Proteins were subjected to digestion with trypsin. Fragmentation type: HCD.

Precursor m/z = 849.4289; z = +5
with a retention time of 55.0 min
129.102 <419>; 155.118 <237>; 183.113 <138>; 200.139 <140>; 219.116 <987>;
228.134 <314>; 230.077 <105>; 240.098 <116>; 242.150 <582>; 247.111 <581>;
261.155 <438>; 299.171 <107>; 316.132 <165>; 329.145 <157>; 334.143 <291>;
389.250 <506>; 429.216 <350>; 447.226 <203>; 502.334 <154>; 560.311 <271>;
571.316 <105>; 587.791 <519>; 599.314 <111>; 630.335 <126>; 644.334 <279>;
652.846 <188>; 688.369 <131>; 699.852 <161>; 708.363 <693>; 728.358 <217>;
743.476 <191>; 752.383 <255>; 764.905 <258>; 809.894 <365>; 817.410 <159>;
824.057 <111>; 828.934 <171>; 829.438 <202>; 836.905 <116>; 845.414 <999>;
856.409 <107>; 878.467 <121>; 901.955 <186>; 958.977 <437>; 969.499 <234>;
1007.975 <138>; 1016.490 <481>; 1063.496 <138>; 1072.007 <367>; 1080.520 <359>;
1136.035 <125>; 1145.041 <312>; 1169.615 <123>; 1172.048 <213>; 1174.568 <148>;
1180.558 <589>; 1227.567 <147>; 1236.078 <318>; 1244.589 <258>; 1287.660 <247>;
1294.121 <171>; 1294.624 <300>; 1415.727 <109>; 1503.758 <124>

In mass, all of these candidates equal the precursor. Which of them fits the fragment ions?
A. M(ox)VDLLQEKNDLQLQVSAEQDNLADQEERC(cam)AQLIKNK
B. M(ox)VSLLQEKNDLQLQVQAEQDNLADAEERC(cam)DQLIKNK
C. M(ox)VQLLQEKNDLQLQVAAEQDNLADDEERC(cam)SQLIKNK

M(ox)VSLLQEKNDLQLQVQAEQDNLADAEERC(cam)DQLIKNK (B). Ion types: b and y; matched: 6 for A, 31 for B and 5 for C.

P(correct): 0.99
Fragment assignments: [(261.155, "y2"), (389.250, "y3"), (502.334, "y4"), (743.476, "y6"), (1503.758, "y12"), (752.383, "y12++"), (809.894, "y13++"), (845.414, "y14++"), (901.955, "y15++"), (958.977, "y16++"), (1016.490, "y17++"), (1080.520, "y18++"), (1145.041, "y19++"), (1180.558, "y20++"), (1244.589, "y21++"), (1294.121, "y22++"), (247.111, "b2"), (334.143, "b3"), (447.226, "b4"), (560.311, "b5"), (688.369, "b6"), (817.410, "b7"), (1174.568, "b10"), (587.791, "b10++"), (1287.660, "b11"), (644.334, "b11++"), (1415.727, "b12"), (708.363, "b12++"), (764.905, "b13++"), (828.934, "b14++"), (878.467, "b15++"), (129.102, "y1-H2O"), (836.905, "y14-NH3++"), (1007.975, "y17-NH3++"), (1072.007, "y18-NH3++"), (1136.035, "y19-H2O++"), (1172.048, "y20-NH3++"), (1236.078, "y21-NH3++"), (183.113, "b2-CH4SO"), (316.132, "b3-H2O"), (429.216, "b4-H2O"), (699.852, "b12-NH3++"), (969.499, "b17-NH3++"), (219.116, "a2"), (200.139, "internal QV-CO"), (228.134, "internal QV"), (230.077, "internal ND"), (242.150, "internal LQ"), (299.171, "internal VQA"), (329.145, "internal QAE"), (829.438, "b14++ isotope"), (1294.624, "y22++ isotope")]